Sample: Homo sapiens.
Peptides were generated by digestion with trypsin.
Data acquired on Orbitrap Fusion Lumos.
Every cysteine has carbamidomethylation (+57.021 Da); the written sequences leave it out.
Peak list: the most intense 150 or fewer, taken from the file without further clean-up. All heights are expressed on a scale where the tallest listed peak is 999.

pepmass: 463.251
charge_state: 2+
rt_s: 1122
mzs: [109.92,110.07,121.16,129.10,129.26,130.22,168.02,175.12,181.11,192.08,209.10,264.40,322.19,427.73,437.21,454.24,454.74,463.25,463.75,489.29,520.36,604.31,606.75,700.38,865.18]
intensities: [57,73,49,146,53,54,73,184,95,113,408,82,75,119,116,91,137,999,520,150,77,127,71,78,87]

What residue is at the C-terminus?
R (arginine).

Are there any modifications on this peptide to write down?
The answer is no.

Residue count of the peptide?
8 residues.

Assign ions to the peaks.
175.12 -> y(1), 489.29 -> y(4), 604.31 -> y(5), 427.73 -> y(7)++, 209.10 -> b(2), 322.19 -> b(3), 437.21 -> b(4), 700.38 -> y(6)-NH3, 181.11 -> a(2), 454.24 -> precursor-H2O++, 454.74 -> precursor-NH3++, 463.25 -> precursor++, 110.07 -> imm H, 463.75 -> precursor++ M+1

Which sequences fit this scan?
AHLDTGRR (0.98)